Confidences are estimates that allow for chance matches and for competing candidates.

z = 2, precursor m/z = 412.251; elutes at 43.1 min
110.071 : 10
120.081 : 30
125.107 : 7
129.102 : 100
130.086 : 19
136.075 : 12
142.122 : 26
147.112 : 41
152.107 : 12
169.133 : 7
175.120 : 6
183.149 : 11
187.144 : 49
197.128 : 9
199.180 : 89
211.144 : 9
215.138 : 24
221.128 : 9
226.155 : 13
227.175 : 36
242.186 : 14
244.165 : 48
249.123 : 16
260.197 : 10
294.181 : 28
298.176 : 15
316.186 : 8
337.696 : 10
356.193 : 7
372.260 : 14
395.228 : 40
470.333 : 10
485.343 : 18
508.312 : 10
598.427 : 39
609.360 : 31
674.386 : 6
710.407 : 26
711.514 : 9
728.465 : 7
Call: LTTITFK - 0.99
Chemical formula: C39H66N8O11
Monoisotopic mass: 822.4851 Da
Bonds covered: 6 of 6
Precursor neutral mass: 822.487 Da
Fragment ions: 147.11 (y1) | 294.18 (y2) | 395.23 (y3) | 508.31 (y4) | 609.36 (y5) | 710.41 (y6) | 215.14 (b2) | 316.19 (b3) | 129.10 (y1-H2O) | 130.09 (y1-NH3) | 197.13 (b2-H2O) | 298.18 (b3-H2O) | 187.14 (a2) | 120.08 (imm(F))

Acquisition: The biological material was derived from Drosophila melanogaster. The peptides come from proteins digested with trypsin. Precursors were fragmented using HCD; instrument: Q Exactive.